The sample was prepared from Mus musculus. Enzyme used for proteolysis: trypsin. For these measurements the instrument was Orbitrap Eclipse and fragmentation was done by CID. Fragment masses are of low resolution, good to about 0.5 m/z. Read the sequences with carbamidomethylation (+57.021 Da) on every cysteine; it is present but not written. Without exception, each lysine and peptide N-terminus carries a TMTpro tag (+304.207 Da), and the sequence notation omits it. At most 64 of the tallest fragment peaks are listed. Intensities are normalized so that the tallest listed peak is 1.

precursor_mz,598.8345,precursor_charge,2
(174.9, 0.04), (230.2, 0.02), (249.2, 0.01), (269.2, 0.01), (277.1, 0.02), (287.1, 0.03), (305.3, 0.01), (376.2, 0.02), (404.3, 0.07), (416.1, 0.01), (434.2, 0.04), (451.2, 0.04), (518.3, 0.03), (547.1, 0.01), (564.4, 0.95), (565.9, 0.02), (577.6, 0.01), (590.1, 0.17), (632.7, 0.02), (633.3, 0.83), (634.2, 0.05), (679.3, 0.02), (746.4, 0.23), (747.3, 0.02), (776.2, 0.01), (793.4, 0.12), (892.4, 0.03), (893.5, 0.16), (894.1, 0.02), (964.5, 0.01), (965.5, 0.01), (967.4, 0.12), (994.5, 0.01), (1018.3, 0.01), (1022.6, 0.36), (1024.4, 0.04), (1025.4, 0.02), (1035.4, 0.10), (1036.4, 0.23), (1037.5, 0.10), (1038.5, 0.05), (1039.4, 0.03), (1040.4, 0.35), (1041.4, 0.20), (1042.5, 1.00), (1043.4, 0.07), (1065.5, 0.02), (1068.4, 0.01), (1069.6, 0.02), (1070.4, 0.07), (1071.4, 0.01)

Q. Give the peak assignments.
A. 174.9 [y1 +R], 451.2 [y3 +FE], 564.4 [y4 +I], 793.4 [y6 +ND], 404.3 [b1 +V], 518.3 [b2 +N], 633.3 [b3 +D], 746.4 [b4 +I], 893.5 [b5 +F], 1022.6 [b6 +E], 287.1 [y2-NH3], 434.2 [y3-NH3], 376.2 [a1], 590.1 [parent-H2O^2], 634.2 [b3 iso1], 747.3 [b4 iso1]

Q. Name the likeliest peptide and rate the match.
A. VNDIFER, probability 0.99

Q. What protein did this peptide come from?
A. H2B.U histone 2 (H2bu2, Q9D2U9), residues 67 to 73; the same sequence is also encoded elsewhere (other genes: 15).

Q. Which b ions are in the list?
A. b1, b2, b3, b4, b5 and b6.

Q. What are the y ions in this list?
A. y1, y3, y4 and y6.

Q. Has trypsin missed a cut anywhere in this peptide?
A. No missed sites.